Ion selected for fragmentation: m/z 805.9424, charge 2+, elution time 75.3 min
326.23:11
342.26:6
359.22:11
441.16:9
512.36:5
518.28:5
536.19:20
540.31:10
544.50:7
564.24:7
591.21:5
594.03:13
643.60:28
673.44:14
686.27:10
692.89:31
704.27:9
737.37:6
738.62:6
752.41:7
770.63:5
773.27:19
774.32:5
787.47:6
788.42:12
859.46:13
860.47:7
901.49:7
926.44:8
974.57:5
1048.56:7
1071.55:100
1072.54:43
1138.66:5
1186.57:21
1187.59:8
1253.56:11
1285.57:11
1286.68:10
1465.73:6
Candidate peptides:
1) LLVVDPDADERLQK - confident
Formula: C70H119N19O24
Calculated monoisotopic mass: 1609.8675 Da
Mass error: +1.7 ppm
Explained intensity: 71%
Cleavages seen: 9 of 13
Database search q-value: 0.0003
Order taken from the database: R11-K14
Peak labels: 1071.55 is y9; 1072.54 is y9 iso1; 692.89 is y12^2+; 643.60 is y11^2+; 1186.57 is y10; 536.19 is y9^2+; 673.44 is y5; 859.46 is y7; 594.03 is y10^2+; 788.42 is y6; 1285.57 is y11; 326.23 is b3; 540.31 is b5; 1286.68 is y11 iso1; 1187.59 is y10 iso1; 860.47 is y7 iso1; 544.50 is y4; 752.41 is b7; 974.57 is y8; 512.36 is a5

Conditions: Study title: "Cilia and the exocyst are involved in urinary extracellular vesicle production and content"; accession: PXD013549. The sample comes from Canis lupus familiaris. Conditions of this sample: strain: MDCK; material: extracellular vesicles from conditioned medium; medium: MEM with 5% exosome-depleted FBS; extract: ultracentrifugation pellet, tryptic digest. Protease for the digest: trypsin. MS/MS acquired on LTQ Orbitrap Elite. Fragment masses are of low resolution, good to about 0.5 m/z.